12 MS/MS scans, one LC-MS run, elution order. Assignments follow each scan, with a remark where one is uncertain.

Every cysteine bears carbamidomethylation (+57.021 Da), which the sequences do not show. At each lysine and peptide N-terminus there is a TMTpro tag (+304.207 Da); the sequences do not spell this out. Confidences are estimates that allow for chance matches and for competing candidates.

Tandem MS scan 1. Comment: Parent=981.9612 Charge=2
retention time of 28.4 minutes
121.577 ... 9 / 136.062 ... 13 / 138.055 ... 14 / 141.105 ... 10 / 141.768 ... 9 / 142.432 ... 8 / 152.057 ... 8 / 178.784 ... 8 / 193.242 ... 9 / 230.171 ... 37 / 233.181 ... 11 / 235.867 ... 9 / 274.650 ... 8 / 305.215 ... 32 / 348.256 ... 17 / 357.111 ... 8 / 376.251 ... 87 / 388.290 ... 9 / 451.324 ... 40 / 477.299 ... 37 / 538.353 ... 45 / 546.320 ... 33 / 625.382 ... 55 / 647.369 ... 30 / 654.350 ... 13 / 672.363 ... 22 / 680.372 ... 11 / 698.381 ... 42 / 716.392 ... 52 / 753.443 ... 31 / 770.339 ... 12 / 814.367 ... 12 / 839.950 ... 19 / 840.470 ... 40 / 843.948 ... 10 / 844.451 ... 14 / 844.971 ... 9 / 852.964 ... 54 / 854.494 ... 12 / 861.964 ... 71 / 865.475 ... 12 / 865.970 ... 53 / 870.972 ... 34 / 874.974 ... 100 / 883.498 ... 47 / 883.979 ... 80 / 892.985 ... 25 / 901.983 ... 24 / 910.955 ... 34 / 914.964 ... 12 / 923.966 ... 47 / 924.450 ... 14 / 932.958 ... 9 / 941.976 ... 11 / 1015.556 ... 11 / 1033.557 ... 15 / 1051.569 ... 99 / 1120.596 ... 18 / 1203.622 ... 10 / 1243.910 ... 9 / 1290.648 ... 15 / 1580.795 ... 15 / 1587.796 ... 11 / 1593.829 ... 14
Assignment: ATS[+79.9663]TS[+79.9663]PNSQSSK
How sure: 0.65
Alternative assignments: ATST[+79.9663]S[+79.9663]PNSQSSK (0.30)
Observed mass: 1961.908 Da
Peak assignments under the best match:
ion	m/z
y7+	1051.569
b1+	376.251
y3+	625.382
y2+	538.353
y1+	451.324
y5+	840.470
b2+	477.299
b3-H3PO4+	546.320
tag ion	305.215
y4+	753.443
b4-H3PO4+	647.369
y8-H3PO4+	1120.596
a1+	348.256
y7-H2O+	1033.557
b5-H3PO4+	814.367
prec-H3PO4++	932.958

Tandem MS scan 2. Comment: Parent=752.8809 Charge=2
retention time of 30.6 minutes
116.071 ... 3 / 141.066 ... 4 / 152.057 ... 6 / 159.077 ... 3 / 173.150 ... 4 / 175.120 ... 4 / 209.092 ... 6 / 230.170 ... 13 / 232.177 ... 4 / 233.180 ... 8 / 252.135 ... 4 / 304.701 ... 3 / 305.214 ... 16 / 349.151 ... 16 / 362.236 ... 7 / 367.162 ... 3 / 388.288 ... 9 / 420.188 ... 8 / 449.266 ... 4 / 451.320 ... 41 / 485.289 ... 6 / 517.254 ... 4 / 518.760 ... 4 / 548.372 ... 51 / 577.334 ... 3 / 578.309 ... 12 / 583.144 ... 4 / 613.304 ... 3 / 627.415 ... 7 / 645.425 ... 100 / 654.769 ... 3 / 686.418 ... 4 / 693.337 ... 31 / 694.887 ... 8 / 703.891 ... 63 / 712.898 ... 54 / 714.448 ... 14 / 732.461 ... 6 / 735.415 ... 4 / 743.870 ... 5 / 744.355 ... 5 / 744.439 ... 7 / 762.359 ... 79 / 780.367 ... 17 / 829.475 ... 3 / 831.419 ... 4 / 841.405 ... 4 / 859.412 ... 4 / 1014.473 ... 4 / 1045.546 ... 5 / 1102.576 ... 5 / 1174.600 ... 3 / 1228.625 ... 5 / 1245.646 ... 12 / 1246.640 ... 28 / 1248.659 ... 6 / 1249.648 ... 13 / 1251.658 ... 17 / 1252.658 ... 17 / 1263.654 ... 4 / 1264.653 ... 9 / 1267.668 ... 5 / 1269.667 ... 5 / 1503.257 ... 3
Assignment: GSEDS[+79.9663]PPK
How sure: 0.99
Alternative assignments: n/a
Explained intensity: 54% | Observed mass: 1503.747 Da
Peak assignments:
ion	m/z
y3+	645.425
b5-H3PO4+	762.359
prec-H3PO4++	703.891
y2+	548.372
y1+	451.320
b4+	693.337
tag ion	305.214
y4-H3PO4+	714.448
b3+	578.309
b1+	362.236
y3-H2O+	627.415
y7-H3PO4+	1045.546
prec-H2O++	743.870
b2+	449.266
b6-H3PO4+	859.412
y5-H3PO4+	829.475

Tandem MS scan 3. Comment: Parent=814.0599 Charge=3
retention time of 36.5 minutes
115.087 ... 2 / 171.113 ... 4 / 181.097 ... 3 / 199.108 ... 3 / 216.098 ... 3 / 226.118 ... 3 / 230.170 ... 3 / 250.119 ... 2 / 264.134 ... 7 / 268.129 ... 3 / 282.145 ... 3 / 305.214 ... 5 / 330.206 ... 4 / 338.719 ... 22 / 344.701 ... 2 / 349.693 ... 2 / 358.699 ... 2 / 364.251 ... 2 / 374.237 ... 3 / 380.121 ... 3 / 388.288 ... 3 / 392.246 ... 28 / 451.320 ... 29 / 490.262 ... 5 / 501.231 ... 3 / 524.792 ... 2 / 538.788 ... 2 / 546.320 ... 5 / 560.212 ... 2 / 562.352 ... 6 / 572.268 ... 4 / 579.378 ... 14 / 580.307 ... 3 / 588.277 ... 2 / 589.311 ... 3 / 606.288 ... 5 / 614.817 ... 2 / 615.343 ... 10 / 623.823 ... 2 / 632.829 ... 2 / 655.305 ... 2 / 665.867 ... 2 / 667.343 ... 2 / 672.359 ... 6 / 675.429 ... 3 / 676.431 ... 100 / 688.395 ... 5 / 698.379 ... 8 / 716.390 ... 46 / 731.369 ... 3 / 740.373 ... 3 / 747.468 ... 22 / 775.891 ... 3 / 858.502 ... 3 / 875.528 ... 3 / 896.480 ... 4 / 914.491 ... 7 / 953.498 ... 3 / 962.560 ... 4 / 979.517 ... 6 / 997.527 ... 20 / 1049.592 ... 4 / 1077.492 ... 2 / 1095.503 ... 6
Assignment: SPGS[+79.9663]TPTT[+79.9663]PTSSQAPQK
How sure: 0.55
Alternative assignments: SPGST[+79.9663]PTT[+79.9663]PTSSQAPQK (0.40)
Observed mass: 2439.158 Da
Peak assignments under the best match:
ion	m/z
y3+	676.431
b5-H3PO4+	716.390
y1+	451.320
b1+	392.246
y3++	338.719
y4+	747.468
y2+	579.378
b4-H3PO4+	615.343
b7-H3PO4+	914.491
b8-H3PO4+	1095.503
y2-NH3+	562.352
b3+	546.320
tag ion	305.214
y6+	962.560
int. PTSSQA	572.268
y3-NH3++	330.206
int. TP-CO	171.113
y7+	1049.592
int. TP-H2O	181.097
int. TP	199.108
int. PQ	226.118
int. SQ	216.098
y4++	374.237
int. PTSSQ	501.231
y5-NH3+	858.502
y5+	875.528
int. PTT[+79.9663]	380.121
y10-H3PO4++	665.867
a1+	364.251

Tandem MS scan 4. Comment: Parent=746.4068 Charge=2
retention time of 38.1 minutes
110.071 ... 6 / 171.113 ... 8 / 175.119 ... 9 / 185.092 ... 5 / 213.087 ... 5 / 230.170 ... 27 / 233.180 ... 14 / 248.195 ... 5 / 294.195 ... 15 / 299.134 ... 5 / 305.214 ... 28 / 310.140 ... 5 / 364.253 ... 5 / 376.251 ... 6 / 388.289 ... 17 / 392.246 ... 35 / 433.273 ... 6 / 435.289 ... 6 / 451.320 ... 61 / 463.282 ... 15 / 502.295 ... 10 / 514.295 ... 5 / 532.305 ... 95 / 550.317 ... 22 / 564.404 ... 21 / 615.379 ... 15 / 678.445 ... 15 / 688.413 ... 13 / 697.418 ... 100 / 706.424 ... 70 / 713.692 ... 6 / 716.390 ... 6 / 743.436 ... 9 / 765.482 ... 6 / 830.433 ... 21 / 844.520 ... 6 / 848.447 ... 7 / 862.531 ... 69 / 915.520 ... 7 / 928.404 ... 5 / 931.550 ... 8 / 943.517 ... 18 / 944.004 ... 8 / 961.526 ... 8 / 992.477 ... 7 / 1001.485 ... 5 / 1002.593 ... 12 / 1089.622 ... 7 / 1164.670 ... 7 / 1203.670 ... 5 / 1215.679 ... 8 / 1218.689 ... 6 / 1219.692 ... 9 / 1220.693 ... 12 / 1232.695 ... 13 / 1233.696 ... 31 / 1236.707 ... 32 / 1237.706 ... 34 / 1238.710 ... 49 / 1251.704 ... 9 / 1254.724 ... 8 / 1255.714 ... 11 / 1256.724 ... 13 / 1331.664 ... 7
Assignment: SAS[+79.9663]PSNIK
How sure: 0.98
Alternative assignments: n/a
Explained intensity: 49% | Observed mass: 1490.799 Da
Peak assignments:
ion	m/z
prec-H3PO4++	697.418
b3-H3PO4+	532.305
y5+	862.531
y1+	451.320
b1+	392.246
tag ion	305.214
b6-H3PO4+	830.433
y2+	564.404
b7-H3PO4+	943.517
b2+	463.282
y3+	678.445
y7-H3PO4+	1002.593
y6-H3PO4+	931.550
b5-H3PO4+	716.390
y4+	765.482
a2+	435.289
y5-H2O+	844.520
a1+	364.253
int. PSN	299.134
int. PS	185.092
b6+	928.404

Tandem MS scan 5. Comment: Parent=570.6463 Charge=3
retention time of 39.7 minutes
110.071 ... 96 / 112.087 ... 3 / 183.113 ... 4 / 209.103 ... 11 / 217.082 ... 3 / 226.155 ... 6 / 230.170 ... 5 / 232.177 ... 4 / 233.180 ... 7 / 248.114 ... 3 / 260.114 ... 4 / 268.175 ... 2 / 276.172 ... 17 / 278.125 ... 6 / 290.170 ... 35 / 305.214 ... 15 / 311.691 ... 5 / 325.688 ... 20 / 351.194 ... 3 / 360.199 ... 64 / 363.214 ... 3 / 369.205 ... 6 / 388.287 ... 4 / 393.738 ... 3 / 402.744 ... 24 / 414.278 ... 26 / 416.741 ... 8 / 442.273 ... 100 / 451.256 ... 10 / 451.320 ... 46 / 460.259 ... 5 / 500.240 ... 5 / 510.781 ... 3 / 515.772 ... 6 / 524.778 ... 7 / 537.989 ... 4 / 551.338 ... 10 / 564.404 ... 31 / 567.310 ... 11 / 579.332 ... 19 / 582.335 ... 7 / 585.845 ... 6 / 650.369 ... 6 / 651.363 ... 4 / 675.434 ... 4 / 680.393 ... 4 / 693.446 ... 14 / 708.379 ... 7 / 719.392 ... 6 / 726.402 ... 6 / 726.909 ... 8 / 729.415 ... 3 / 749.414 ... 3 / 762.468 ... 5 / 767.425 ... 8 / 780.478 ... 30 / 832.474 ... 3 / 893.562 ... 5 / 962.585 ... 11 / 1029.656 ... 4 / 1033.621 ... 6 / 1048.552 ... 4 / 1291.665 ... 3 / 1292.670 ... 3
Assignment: HHAS[+79.9663]ISELK
How sure: 0.99
Alternative assignments: n/a
Explained intensity: 75% | Observed mass: 1708.917 Da
Peak assignments:
ion	m/z
b1+	442.273
immonium H	110.071
b4-H3PO4++	360.199
y1+	451.320
b2++	290.170
y2+	564.404
y4+	780.478
a1+	414.278
b3++	325.688
b2+	579.332
tag ion	305.214
y3+	693.446
y6-H3PO4+	962.585
int. HA	209.103
a2+	551.338
b5-H3PO4++	416.741
b7-H3PO4++	524.778
y7-H3PO4+	1033.621
y8-H3PO4++	585.845
b4-H3PO4+	719.392
b3+	650.369
b6-H3PO4++	460.259
y5+	893.562
y4-H2O+	762.468
b6-H2O++	500.240
b7-H3PO4+	1048.552
y3-H2O+	675.434
prec-H3PO4+++	537.989
b5-H3PO4+	832.474
int. SE	217.082

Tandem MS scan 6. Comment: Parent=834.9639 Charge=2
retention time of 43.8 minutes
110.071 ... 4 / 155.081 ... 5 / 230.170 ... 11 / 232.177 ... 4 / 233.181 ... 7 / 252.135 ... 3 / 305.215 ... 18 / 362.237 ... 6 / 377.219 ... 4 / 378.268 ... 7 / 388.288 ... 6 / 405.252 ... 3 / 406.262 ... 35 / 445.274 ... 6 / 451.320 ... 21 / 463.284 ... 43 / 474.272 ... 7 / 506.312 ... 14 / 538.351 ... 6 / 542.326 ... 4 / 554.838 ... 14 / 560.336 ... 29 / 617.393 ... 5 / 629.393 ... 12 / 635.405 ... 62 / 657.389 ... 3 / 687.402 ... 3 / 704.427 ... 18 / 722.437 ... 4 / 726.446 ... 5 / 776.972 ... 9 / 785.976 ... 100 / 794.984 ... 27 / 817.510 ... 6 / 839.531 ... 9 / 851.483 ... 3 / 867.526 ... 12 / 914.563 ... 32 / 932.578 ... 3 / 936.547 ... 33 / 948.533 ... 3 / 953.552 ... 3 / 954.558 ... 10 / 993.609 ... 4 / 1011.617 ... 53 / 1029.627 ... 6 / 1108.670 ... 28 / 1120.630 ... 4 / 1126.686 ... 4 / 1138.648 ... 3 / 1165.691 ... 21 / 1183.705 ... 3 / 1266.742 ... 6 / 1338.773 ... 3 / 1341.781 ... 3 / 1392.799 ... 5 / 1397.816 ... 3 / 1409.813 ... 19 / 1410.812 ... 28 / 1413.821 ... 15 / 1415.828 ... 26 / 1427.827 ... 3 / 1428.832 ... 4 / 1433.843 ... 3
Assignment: TGPPPIS[+79.9663]PSK
How sure: 0.99
Alternative assignments: n/a
Explained intensity: 70% | Observed mass: 1667.913 Da
Peak assignments:
ion	m/z
prec-H3PO4++	785.976
y3+	635.405
y7-H3PO4+	1011.617
b2+	463.284
b1+	406.262
b7-H3PO4+	936.547
y6-H3PO4+	914.563
b3+	560.336
y8-H3PO4+	1108.670
y1+	451.320
y9-H3PO4+	1165.691
y4-H3PO4+	704.427
tag ion	305.215
y8-H3PO4++	554.838
y7-H3PO4++	506.312
a4+	629.393
b6+	867.526
a6+	839.531
a1+	378.268
y2+	538.351
b2-H2O+	445.274
y5-H3PO4+	817.510
int. GP	155.081
y3-H2O+	617.393
b3-H2O+	542.326
b9-H3PO4+	1120.630
b4+	657.389
int. PPPI	405.252
int. GPP	252.135

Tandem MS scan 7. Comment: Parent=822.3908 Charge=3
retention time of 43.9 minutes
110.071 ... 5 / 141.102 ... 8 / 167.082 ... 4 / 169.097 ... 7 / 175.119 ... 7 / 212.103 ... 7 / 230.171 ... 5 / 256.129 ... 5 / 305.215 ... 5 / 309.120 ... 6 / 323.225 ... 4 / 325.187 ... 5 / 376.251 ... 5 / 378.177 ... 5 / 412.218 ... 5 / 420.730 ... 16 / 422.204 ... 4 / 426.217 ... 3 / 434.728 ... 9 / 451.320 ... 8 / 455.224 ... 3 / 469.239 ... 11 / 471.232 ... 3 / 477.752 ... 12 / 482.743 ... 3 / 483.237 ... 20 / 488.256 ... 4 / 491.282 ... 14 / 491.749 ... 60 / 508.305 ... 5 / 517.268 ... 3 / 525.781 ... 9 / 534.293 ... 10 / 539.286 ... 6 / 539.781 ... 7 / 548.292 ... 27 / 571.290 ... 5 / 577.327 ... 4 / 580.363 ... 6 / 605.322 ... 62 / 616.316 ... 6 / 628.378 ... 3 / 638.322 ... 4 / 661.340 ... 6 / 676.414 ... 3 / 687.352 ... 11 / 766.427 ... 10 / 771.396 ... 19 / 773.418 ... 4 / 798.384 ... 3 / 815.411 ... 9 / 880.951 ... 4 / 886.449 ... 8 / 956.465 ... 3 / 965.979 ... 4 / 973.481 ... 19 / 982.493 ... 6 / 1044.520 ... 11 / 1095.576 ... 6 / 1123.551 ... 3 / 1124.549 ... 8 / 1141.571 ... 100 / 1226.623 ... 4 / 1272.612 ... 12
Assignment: ADNPS[+79.9663]PNLMPASAQAQNAQR
How sure: 0.99
Alternative assignments: n/a
Explained intensity: 56% | Observed mass: 2464.151 Da
Peak assignments:
ion	m/z
y11+	1141.571
b3+	605.322
b5-H3PO4+	771.396
y9+	973.481
b2+	491.282
y12+	1272.612
y6+	687.352
y10+	1044.520
y7+	815.411
int. PA-CO	141.102
y8+	886.449
y11-NH3+	1124.549
int. NP	212.103
y1+	175.119
int. PA	169.097
y5+	616.316
b7-H3PO4+	982.493
b8-H3PO4+	1095.576
tag ion	305.215
b1+	376.251
y11++	571.290
int. PNL	325.187
int. PAS	256.129
a3+	577.327
y4+	488.256
b9-H3PO4+	1226.623
int. PASAQ	455.224
y4-NH3+	471.232
y11-H2O+	1123.551
y7-NH3+	798.384

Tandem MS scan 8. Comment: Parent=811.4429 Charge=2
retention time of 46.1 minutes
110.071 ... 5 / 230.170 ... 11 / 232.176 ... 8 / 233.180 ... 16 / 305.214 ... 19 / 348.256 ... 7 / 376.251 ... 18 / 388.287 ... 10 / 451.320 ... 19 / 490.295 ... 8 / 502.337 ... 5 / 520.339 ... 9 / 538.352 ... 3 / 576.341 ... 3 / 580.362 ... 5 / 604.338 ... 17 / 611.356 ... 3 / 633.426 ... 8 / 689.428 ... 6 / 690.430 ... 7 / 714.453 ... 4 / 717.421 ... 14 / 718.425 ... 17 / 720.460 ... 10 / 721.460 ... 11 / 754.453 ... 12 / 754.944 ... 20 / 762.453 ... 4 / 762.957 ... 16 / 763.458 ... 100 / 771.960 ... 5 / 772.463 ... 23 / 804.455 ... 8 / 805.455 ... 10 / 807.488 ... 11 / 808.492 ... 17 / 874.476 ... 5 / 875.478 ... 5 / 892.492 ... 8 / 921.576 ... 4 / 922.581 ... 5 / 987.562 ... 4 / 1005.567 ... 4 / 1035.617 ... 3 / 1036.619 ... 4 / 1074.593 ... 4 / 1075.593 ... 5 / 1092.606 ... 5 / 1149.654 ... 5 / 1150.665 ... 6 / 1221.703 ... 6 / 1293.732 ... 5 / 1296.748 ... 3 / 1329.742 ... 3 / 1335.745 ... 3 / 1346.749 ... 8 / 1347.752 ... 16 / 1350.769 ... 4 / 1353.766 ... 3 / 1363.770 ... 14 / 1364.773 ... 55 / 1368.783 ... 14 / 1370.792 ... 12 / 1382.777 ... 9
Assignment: ANNLSSLS[+79.9663]K
How sure: 0.55
Alternative assignments: ANNLSS[+79.9663]LSK (0.45)
Observed mass: 1620.871 Da
Peak assignments under the best match:
ion	m/z
tag ion	305.214
y1+	451.320
b1+	376.251
b3+	604.338
b4+	717.421
y5-H3PO4+	807.488
y4-H3PO4+	720.460
y2-H3PO4+	520.339
b2+	490.295
b5+	804.455
y3-H3PO4+	633.426
a1+	348.256
a4+	689.428
prec-H3PO4++	762.453
a3+	576.341

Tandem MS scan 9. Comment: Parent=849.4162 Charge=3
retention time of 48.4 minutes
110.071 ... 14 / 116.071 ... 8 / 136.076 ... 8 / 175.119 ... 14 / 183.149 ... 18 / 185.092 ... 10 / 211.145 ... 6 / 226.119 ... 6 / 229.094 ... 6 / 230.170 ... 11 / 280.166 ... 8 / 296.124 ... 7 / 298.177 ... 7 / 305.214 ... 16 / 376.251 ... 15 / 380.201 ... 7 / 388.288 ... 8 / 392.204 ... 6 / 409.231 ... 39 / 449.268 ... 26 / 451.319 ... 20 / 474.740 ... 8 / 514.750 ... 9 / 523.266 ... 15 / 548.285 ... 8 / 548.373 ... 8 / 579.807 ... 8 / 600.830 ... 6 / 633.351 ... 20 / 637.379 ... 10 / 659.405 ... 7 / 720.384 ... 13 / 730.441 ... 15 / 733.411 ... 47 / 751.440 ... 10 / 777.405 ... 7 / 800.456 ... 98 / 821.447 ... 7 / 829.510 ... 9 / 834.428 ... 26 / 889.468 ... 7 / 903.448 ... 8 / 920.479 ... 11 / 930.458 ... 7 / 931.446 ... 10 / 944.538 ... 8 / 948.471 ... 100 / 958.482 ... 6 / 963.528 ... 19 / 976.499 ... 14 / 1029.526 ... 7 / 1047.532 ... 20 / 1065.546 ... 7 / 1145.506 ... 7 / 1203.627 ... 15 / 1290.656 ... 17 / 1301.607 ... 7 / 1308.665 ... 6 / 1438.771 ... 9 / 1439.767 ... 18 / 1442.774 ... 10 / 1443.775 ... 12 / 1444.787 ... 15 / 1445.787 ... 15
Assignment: GSPSSGGNPLSGVASSS[+79.9663]PNLPHR
How sure: 0.90
Alternative assignments: GSPSSGGNPLSGVASS[+79.9663]SPNLPHR (0.10)
Explained intensity: 53% | Observed mass: 2545.227 Da
Peak assignments under the best match:
ion	m/z
b8+	948.471
y6+	733.411
y3+	409.231
b2+	449.268
b7+	834.428
y10-H3PO4+	1047.532
b4+	633.351
int. PL-CO	183.149
y13-H3PO4+	1290.656
tag ion	305.214
y12-H3PO4+	1203.627
immonium H	110.071
y1+	175.119
y9-H3PO4+	976.499
b5+	720.384
a8+	920.479
int. SP	185.092
b8-NH3+	931.446
int. PLS-H2O	280.166
y10+	1145.506
y8-H3PO4+	889.468
int. PLS	298.177
b6+	777.405
b8-H2O+	930.458
y12+	1301.607
int. GGN	229.094
y3-NH3+	392.204
int. PL	211.145

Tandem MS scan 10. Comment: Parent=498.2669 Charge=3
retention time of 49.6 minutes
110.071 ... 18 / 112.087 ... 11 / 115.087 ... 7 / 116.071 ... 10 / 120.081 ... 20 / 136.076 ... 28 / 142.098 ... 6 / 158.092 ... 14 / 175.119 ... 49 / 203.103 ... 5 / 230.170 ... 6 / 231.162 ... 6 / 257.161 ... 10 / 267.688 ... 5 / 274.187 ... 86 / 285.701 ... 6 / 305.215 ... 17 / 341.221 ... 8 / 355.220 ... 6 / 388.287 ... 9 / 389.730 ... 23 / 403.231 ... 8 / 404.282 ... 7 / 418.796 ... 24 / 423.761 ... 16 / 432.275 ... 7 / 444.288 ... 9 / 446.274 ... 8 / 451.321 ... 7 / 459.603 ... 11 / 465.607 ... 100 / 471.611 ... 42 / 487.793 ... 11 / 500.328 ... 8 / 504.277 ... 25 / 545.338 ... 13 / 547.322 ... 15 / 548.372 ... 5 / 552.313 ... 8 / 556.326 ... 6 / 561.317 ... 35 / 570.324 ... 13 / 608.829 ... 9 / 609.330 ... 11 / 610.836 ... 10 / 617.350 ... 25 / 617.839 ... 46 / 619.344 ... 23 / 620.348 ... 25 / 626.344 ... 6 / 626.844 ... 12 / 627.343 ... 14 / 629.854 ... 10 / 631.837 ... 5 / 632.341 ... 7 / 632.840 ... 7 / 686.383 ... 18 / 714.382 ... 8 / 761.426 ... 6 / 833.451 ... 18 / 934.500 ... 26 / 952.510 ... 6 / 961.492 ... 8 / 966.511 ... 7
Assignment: RTFS[+79.9663]LTEVR
How sure: 0.99
Alternative assignments: n/a
Explained intensity: 48% | Observed mass: 1491.779 Da
Peak assignments:
ion	m/z
prec-H3PO4+++	465.607
y2+	274.187
y1+	175.119
b7-H3PO4++	561.317
y8-H3PO4+	934.500
y4+	504.277
b4-H3PO4++	389.730
immonium F	120.081
y7-H3PO4+	833.451
y6-H3PO4+	686.383
tag ion	305.215
y1-NH3+	158.092
b2-NH3+	545.338
immonium R-NH3	112.087
y2-NH3+	257.161
y3+	403.231
b5-H3PO4++	446.274
b1++	231.162
b3++	355.220

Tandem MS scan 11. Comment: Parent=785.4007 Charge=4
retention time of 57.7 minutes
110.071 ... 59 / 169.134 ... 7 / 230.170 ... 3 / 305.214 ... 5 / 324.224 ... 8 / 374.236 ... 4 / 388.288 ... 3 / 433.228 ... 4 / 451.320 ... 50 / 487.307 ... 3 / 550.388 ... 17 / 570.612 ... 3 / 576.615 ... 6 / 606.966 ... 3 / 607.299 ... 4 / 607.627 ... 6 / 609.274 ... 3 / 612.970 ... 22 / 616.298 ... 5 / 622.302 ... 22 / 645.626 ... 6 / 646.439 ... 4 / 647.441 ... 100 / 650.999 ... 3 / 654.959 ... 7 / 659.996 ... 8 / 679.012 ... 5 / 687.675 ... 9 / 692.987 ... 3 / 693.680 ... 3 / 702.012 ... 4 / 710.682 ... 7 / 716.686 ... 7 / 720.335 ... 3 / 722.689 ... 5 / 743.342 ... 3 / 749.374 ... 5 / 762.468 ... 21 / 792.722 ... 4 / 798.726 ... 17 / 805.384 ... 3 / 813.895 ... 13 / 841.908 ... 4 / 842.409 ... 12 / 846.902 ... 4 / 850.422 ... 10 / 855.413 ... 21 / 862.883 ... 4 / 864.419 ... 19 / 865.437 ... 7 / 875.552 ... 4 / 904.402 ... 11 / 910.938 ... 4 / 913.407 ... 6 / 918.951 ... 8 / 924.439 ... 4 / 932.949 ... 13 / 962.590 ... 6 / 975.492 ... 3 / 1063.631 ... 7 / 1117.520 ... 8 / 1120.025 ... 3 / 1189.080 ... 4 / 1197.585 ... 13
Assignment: S[+79.9663]YRGDREAFEETHLTSLDPVK
How sure: 0.99
Alternative assignments: n/a
Explained intensity: 57% | Observed mass: 3137.574 Da
Peak assignments:
ion	m/z
y3+	647.441
immonium H	110.071
y1+	451.320
y4+	762.468
b12-H3PO4++	864.419
y2+	550.388
b11-H3PO4++	813.895
b13-H3PO4++	932.949
b18-H3PO4++	1197.585
b12-H2O++	904.402
y3++	324.224
y7+	1063.631
b13+++	654.959
y6+	962.590
b12++	913.407
b10-H3PO4++	749.374
tag ion	305.214
y5+	875.552
b5-H3PO4++	433.228
b11++	862.883
b12+++	609.274

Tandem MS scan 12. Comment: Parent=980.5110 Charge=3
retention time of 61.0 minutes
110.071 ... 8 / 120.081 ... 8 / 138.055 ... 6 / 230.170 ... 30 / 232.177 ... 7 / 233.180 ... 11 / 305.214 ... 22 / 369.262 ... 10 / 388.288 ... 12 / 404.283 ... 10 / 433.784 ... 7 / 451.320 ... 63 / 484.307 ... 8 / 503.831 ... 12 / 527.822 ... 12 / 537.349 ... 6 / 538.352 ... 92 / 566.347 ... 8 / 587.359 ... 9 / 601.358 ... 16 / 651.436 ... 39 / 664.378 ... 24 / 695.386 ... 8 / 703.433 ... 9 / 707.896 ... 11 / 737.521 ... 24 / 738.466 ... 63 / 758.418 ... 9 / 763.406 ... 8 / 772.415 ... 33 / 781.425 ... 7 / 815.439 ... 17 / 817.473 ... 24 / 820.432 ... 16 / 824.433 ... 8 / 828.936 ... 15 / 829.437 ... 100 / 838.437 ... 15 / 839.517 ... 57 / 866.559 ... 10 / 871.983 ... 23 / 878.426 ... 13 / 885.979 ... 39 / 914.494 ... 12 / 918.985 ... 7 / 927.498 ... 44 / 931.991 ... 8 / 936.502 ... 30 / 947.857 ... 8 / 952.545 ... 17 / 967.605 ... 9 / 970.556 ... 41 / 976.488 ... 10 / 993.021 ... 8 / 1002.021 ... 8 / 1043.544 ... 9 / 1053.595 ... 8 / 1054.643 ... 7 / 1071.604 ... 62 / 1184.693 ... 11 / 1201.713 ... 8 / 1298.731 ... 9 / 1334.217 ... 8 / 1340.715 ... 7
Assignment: KETSFGS[+79.9663]SENITMTSLSK
How sure: 0.95
Alternative assignments: KETSFGSS[+79.9663]ENITMTSLSK (0.05)
Explained intensity: 70% | Observed mass: 2938.511 Da
Peak assignments under the best match:
ion	m/z
b10-H3PO4++	829.437
y2+	538.352
y1+	451.320
y4+	738.466
y7+	1071.604
y5+	839.517
y6+	970.556
b11-H3PO4++	885.979
y3+	651.436
b9-H3PO4++	772.415
b12-H3PO4++	936.502
b7-H3PO4++	664.378
b1+	737.521
tag ion	305.214
y6-H2O+	952.545
b5++	601.358
b10++	878.426
b4++	527.822
b8-H3PO4++	707.896
y8+	1184.693
b12-H2O++	976.488
b2+	866.559
b1++	369.262
b3+	967.605
y9+	1298.731
prec-H3PO4+++	947.857
immonium F	120.081
b3++	484.307
b5+	1201.713
b13-H3PO4++	1002.021
y7-H2O+	1053.595
b2++	433.784
b4+	1054.643

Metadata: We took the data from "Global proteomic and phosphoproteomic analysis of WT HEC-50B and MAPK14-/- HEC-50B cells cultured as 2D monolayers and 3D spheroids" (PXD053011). The biological material was derived from Homo sapiens. The study asks how 3D spheroid culture, which mimics malignant peritoneal effusion, changes the proteome and phosphoproteome of high grade endometrial carcinoma cells, and whether the kinase MAPK14 (p38a) is needed for these changes. Wild type and MAPK14 knockout HEC-50B cells were grown as 2D monolayers or 3D spheroids for 12 days in biological triplicate, then TMTpro 16plex labelled and pooled. These runs are the phosphopeptide-enriched fractions of the pooled plex. Experimental condition: strain: HEC-50B; material: cells; time: 12 days culture; extract: phosphopeptides (Fe-NTA enrichment); mixed conditions: wild type and MAPK14 knockout, 2D monolayer and 3D spheroid; fraction: 2. Digest: trypsin. The instrument in this experiment was Orbitrap Exploris 480; ions were fragmented by HCD.